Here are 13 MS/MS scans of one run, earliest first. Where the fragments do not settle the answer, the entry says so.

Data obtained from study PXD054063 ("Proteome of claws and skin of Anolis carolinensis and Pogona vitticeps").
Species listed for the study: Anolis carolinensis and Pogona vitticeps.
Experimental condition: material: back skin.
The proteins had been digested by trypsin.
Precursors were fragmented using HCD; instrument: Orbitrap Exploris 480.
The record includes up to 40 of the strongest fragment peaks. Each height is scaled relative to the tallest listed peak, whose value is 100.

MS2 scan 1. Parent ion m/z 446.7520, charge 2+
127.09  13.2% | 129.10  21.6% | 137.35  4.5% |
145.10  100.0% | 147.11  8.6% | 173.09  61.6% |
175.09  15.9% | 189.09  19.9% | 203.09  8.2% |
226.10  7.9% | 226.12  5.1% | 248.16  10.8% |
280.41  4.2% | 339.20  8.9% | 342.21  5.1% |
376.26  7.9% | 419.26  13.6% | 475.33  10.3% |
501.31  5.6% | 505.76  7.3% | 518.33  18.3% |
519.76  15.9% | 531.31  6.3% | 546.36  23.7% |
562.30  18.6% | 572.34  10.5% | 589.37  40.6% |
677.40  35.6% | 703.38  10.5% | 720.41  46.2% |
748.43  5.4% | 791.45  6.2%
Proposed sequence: TAMAVK[+43.0058]TK
Assignment confidence: probable
Matched intensity: 65%; Protein's organism: Pogona vitticeps
Peak labels: 145.10 (a2), 173.09 (b2), 720.41 (y6), 589.37 (y5), 129.10 (y1-H2O), 518.33 (y4), 175.09 (internal AM-CO), 419.26 (y3), 248.16 (y2), 572.34 (y5-NH3), 703.38 (y6-NH3), 147.11 (y1), 203.09 (internal AM), 791.45 (y7), 342.21 (internal AVK[+43.0058])

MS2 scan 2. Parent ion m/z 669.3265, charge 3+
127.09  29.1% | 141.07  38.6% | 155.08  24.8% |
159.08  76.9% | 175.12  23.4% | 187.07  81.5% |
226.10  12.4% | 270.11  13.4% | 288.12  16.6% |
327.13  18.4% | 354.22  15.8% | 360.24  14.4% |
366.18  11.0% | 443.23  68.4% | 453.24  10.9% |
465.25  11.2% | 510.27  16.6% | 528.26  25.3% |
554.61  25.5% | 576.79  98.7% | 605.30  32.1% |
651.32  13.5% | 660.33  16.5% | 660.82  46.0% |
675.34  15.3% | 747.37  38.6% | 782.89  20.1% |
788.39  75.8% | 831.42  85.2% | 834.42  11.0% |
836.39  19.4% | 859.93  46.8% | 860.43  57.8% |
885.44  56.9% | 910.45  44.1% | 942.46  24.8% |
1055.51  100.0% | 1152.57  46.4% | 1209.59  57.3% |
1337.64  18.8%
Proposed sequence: GETGPAGVQGPP[+15.9949]GPP[+15.9949]GEEGKR
Assignment confidence: probable
Matched intensity: 91%; Protein's organism: Pogona vitticeps
Peak labels: 1055.51 (y10), 576.79 (y11++), 831.42 (y17++), 187.07 (b2), 159.08 (a2), 788.39 (y7), 443.23 (y8++), 860.43 (y18++ isotope), 1209.59 (y12), 885.44 (y8), 859.93 (y18++), 1152.57 (y11), 660.82 (y13-NH3++), 910.45 (y19++), 747.37 (y15++), 605.30 (y12++), 127.09 (internal GP-CO), 528.26 (y10++), 155.08 (internal GP), 942.46 (y9), 175.12 (y1), 782.89 (y16++), 836.39 (b10-H2O), 1337.64 (y13), 327.13 (b4-H2O), 288.12 (b3), 510.27 (internal PAGVQG), 660.33 (y13-H2O++), 675.34 (y6), 360.24 (y3), 651.32 (b8-H2O), 270.11 (b3-H2O), 453.24 (internal PAGVQ)

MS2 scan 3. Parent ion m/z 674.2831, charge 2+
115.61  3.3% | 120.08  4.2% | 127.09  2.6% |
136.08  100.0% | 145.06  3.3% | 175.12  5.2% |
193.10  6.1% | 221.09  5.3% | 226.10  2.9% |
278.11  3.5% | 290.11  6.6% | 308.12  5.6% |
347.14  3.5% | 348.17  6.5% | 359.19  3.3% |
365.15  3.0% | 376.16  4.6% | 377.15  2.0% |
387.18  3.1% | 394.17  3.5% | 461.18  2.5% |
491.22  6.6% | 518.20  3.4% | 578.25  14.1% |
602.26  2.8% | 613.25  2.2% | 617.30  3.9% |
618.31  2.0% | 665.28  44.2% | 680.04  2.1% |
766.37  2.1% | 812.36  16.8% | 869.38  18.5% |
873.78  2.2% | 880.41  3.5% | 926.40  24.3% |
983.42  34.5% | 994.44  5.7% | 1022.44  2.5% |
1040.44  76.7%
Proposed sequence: SGYGGGGFSSS[+27.9949]SGGR
Assignment confidence: possible
Competing matches: SGYGGGGFSSSS[+27.9949]GGR - possible
Protein's organism: Pogona vitticeps
Peak labels (best match): 136.08 (Y immonium), 1040.44 (y12), 665.28 (y7), 983.42 (y11), 926.40 (y10), 869.38 (y9), 812.36 (y8), 578.25 (y6), 290.11 (b3-H2O), 491.22 (y5), 193.10 (internal GY-CO), 308.12 (b3), 221.09 (internal GY), 175.12 (y1), 120.08 (F immonium), 347.14 (b4-H2O), 278.11 (internal GYG), 518.20 (b7-H2O), 145.06 (b2), 365.15 (b4), 602.26 (y13++), 461.18 (b6-H2O), 1022.44 (y12-H2O)

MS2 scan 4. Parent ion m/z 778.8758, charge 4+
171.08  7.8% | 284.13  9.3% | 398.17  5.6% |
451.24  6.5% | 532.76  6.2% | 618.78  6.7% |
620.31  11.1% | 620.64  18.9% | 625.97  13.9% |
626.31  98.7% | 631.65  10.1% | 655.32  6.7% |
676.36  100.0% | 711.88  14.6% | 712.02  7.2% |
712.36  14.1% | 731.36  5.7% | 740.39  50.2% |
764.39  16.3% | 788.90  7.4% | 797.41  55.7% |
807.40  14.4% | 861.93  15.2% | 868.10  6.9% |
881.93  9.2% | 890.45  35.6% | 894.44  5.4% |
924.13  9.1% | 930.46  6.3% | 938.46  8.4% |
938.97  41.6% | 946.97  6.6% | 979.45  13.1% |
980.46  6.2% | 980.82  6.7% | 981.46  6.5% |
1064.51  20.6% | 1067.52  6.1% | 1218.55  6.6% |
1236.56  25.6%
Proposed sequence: GDP[+15.9949]GPAGPKGEP[+15.9949]GSPGENGAP[+15.9949]GQVGPRGLP[+15.9949]GER
Assignment confidence: unlikely
Peak labels: 676.36 (y13++), 626.31 (y19+++), 797.41 (y16++), 740.39 (y15++), 938.97 (y19++), 890.45 (y18++), 1236.56 (b14), 861.93 (y17++), 711.88 (y14++), 979.45 (b11), 284.13 (internal PGE), 881.93 (y18-NH3++), 924.13 (y29+++), 171.08 (internal P[+15.9949]G), 788.90 (y16-NH3++), 712.02 (y22+++), 868.10 (y27+++), 980.82 (y31+++), 655.32 (y20+++), 618.78 (b14++), 1218.55 (b14-H2O), 451.24 (y13+++), 930.46 (y19-NH3++), 1067.52 (y22++), 398.17 (internal PGEN)

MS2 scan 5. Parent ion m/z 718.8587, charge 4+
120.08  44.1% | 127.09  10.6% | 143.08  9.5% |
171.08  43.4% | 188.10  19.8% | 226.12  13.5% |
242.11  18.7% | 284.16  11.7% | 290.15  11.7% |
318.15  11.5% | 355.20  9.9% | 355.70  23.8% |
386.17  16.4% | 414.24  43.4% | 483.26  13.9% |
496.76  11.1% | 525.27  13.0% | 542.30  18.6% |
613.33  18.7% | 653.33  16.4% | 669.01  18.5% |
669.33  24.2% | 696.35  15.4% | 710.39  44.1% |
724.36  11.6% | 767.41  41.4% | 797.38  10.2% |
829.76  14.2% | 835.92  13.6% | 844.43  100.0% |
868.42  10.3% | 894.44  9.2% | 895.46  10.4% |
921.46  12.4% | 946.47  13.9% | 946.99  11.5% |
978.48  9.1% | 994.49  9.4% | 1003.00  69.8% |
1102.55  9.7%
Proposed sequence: GSP[+15.9949]GAP[+15.9949]GIAGAP[+15.9949]GFP[+15.9949]GARGP[+15.9949]AGPQGPAGAP[+15.9949]GPK
Assignment confidence: unlikely
Peak labels: 844.43 (y19++), 1003.00 (y22++), 710.39 (y8), 120.08 (F immonium), 414.24 (y4), 171.08 (internal P[+15.9949]G), 767.41 (y9), 669.33 (b8), 355.70 (y8++), 613.33 (y7), 242.11 (internal P[+15.9949]GA), 542.30 (y6), 669.01 (y22+++), 386.17 (b5), 829.76 (y28+++), 946.47 (y21++), 483.26 (internal P[+15.9949]GIAGA), 835.92 (y19-NH3++), 226.12 (internal PQ), 525.27 (internal P[+15.9949]GAP[+15.9949]GI), 284.16 (y3-NH3), 318.15 (internal P[+15.9949]GF), 496.76 (y11++), 895.46 (y10), 868.42 (b11), 797.38 (b10), 355.20 (internal AP[+15.9949]GI), 1102.55 (y25++), 143.08 (internal P[+15.9949]G-CO), 994.49 (y22-NH3++)

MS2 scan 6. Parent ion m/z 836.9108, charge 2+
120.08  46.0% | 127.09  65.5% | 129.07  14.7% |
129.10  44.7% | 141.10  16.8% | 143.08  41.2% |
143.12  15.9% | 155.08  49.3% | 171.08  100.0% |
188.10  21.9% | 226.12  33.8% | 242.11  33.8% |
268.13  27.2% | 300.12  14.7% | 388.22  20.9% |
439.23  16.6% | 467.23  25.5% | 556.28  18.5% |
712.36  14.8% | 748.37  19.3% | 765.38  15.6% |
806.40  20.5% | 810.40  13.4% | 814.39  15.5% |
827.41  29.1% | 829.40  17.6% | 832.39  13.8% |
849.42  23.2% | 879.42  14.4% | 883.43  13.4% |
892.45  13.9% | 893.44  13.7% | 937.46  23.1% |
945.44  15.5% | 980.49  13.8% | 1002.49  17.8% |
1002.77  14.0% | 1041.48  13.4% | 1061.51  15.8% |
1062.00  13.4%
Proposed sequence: no peptide assigned

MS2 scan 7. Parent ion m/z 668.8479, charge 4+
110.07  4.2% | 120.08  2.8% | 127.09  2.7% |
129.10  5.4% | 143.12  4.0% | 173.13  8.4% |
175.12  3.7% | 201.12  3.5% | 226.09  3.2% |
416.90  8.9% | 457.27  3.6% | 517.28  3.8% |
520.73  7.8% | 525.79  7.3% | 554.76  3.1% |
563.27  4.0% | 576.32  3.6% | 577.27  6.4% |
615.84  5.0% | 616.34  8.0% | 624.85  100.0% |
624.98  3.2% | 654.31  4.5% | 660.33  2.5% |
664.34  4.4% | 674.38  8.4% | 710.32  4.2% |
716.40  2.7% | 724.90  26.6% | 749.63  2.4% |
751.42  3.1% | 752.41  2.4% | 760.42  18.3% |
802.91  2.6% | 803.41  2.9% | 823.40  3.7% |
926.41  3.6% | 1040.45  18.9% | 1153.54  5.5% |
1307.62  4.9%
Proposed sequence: SIQDHEICNLATVPTHGVVTRPER
Assignment confidence: confident
Matched intensity: 89%
Peak labels: 624.85 (y11++), 724.90 (y13++), 1040.45 (b9), 760.42 (y14++), 416.90 (y11+++), 674.38 (y12++), 173.13 (a2), 616.34 (y11-NH3++), 520.73 (b9++), 525.79 (y9++), 577.27 (b10++), 1153.54 (b10), 615.84 (y11-H2O++), 1307.62 (b12-H2O), 654.31 (b12-H2O++), 664.34 (prec-H2O++++), 710.32 (b6), 110.07 (H immonium), 563.27 (b5-H2O), 517.28 (y9-NH3++), 175.12 (y1), 823.40 (b7), 576.32 (y10++), 457.27 (y8++), 926.41 (b8), 201.12 (b2), 751.42 (y14-H2O++), 716.40 (y13-NH3++)

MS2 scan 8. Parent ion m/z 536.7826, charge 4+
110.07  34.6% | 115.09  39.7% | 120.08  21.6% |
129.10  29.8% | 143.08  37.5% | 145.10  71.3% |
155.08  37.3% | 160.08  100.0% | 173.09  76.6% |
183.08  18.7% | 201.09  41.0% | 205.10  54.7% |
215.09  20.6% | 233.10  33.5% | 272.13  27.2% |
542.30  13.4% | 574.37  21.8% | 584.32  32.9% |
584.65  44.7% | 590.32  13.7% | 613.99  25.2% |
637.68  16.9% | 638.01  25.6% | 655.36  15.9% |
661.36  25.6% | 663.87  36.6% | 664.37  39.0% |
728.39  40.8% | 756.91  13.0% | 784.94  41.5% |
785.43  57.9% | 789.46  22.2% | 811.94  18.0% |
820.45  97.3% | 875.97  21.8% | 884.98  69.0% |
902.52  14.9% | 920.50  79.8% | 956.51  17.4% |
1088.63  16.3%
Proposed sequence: MTAAEALEHTWLKQRTEK at M+1
Assignment confidence: confident
Matched intensity: 81%; Protein's organism: Pogona vitticeps
Peak labels: 820.45 (y13++), 920.50 (y15++), 173.09 (internal TA), 145.10 (internal TA-CO), 884.98 (y14++), 785.43 (y12++ isotope), 205.10 (a2), 784.94 (y12++), 201.09 (internal AE), 728.39 (y11++), 115.09 (internal AA-CO), 664.37 (y10++ isotope), 143.08 (internal AA), 155.08 (internal TA-H2O), 663.87 (y10++), 110.07 (H immonium), 233.10 (b2), 129.10 (y1-H2O), 272.13 (internal AAE), 638.01 (y16+++ isotope), 661.36 (y5), 613.99 (y15+++), 789.46 (y6), 875.97 (y14-H2O++), 215.09 (b2-H2O), 183.08 (internal AE-H2O), 811.94 (y13-NH3++), 637.68 (y16+++), 1088.63 (y8), 655.36 (y10-NH3++), 590.32 (y14+++)

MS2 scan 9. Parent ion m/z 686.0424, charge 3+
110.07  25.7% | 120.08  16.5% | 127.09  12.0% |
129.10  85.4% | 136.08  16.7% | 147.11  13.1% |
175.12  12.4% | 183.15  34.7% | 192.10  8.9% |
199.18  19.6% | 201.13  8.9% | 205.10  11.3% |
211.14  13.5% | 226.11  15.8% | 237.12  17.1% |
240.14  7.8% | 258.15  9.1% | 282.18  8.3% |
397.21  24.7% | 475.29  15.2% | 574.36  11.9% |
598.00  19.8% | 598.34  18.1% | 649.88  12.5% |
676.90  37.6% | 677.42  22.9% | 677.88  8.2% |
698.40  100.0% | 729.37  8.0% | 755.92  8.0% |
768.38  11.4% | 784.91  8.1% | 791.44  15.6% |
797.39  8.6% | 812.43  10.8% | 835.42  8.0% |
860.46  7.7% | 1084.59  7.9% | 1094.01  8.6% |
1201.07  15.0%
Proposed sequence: YTPLADPPDVELAK[+43.0058]KVTR
Assignment confidence: unlikely
Competing matches: YTPLADPPDVELAKK[+43.0058]VTR - unlikely
Peak labels (best match): 698.40 (y12++), 397.21 (internal PLAD), 237.12 (a2), 136.08 (Y immonium), 791.44 (y14++), 649.88 (y11++), 175.12 (y1), 282.18 (internal PLA), 755.92 (y13++)

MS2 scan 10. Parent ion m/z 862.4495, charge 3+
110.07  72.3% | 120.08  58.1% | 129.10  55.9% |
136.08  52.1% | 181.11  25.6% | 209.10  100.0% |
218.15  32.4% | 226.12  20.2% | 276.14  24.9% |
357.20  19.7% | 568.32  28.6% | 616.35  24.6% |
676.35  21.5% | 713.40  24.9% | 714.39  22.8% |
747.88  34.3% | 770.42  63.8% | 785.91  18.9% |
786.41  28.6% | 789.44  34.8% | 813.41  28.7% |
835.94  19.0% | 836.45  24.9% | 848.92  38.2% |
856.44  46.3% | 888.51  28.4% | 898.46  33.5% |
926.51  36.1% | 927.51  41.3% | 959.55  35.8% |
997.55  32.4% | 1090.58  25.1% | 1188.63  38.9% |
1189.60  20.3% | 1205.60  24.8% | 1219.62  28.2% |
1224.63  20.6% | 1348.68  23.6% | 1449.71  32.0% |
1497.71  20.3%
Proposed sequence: HATENKVKNLTEEMAVLDETIAK at M+1
Assignment confidence: probable
Matched intensity: 56%
Peak labels: 209.10 (b2), 110.07 (H immonium), 129.10 (y1-H2O), 856.44 (prec-NH3+++), 1188.63 (y21++), 848.92 (b15++), 959.55 (y9), 789.44 (y7), 747.88 (b13++), 898.46 (b16++), 218.15 (y2), 1449.71 (y13), 813.41 (b14++), 568.32 (b10++), 888.51 (y8), 1219.62 (y11), 181.11 (a2), 1090.58 (y10), 1348.68 (y12), 676.35 (y6)

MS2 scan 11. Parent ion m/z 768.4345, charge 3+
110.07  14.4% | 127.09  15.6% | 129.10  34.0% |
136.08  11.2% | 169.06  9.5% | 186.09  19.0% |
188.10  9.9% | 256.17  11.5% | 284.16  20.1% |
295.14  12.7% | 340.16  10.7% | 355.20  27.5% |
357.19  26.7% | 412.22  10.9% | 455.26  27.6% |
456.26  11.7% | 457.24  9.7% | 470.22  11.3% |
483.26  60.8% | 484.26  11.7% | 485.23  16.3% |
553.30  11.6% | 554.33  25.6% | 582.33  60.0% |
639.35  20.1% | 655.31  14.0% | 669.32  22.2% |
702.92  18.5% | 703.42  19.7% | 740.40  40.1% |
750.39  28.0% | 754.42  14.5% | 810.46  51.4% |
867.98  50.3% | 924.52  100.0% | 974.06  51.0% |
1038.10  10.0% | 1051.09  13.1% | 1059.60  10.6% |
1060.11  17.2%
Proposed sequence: GQK[+43.0058]VLDSGAPIRIPVGPETLGR
Assignment confidence: possible
Peak labels: 924.52 (y18++), 810.46 (y16++), 974.06 (y19++), 867.98 (y17++), 357.19 (b3), 703.42 (y13++ isotope), 186.09 (b2), 702.92 (y13++), 1051.09 (y20-NH3++), 456.26 (b4), 340.16 (b3-NH3), 1059.60 (y20++), 169.06 (b2-NH3)

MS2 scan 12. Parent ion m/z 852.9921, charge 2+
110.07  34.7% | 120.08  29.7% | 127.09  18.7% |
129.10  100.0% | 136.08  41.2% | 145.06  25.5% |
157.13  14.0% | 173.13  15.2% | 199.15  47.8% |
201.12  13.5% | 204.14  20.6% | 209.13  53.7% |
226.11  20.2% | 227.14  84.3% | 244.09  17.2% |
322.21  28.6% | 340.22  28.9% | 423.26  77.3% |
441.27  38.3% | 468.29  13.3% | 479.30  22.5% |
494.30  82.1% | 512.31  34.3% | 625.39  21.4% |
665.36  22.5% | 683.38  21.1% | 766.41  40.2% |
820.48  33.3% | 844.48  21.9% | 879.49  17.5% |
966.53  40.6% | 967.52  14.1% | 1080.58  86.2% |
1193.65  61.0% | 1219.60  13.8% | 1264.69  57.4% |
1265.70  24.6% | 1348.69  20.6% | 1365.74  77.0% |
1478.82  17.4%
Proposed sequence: [+26.0157]-LSITALNSLTGEFKGK
Assignment confidence: probable
Matched intensity: 80%; Protein's organism: Pogona vitticeps
Peak labels: 129.10 (y1-H2O), 1080.58 (y10), 227.14 (b2), 494.30 (b5-H2O), 423.26 (b4-H2O), 1365.74 (y13), 1193.65 (y11), 1264.69 (y12), 209.13 (b2-H2O), 199.15 (a2), 966.53 (y9), 766.41 (y7), 441.27 (b4), 512.31 (b5), 120.08 (F immonium), 340.22 (b3), 322.21 (b3-H2O), 479.30 (y4), 665.36 (y6), 844.48 (prec-NH3++), 625.39 (b6), 683.38 (y13++), 204.14 (y2), 879.49 (y8), 1478.82 (y14), 173.13 (internal SI-CO), 201.12 (internal SI)

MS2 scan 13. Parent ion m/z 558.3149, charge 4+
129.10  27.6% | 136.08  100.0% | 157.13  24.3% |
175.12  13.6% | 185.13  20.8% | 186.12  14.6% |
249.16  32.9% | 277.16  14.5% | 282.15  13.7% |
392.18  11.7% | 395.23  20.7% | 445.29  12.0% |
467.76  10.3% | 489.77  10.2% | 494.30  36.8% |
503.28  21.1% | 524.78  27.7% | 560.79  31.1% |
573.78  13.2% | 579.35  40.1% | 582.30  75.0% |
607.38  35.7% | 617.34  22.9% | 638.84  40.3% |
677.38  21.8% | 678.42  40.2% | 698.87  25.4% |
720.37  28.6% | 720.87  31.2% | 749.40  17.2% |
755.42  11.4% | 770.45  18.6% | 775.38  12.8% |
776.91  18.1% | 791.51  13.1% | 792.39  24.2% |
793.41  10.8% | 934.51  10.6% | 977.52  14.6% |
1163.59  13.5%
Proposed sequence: IAPPSLVLYIDAGKDTMVK[+43.0058]R
Assignment confidence: probable
Matched intensity: 75%; Protein's organism: Pogona vitticeps
Peak labels: 136.08 (Y immonium), 582.30 (y10++), 638.84 (y11++), 678.42 (b7), 579.35 (b6), 494.30 (internal PPSLV), 607.38 (internal PPSLVL), 249.16 (internal LY-CO), 720.87 (y12++ isotope), 720.37 (y12++), 524.78 (y9++), 157.13 (a2), 677.38 (y5), 185.13 (b2), 395.23 (internal PPSL), 776.91 (y13++), 186.12 (internal GK), 977.52 (y8), 277.16 (internal LY), 282.15 (internal PPS), 175.12 (y1), 1163.59 (y10), 573.78 (y10-NH3++), 791.51 (b8), 775.38 (y6-NH3), 445.29 (y3), 392.18 (internal YID)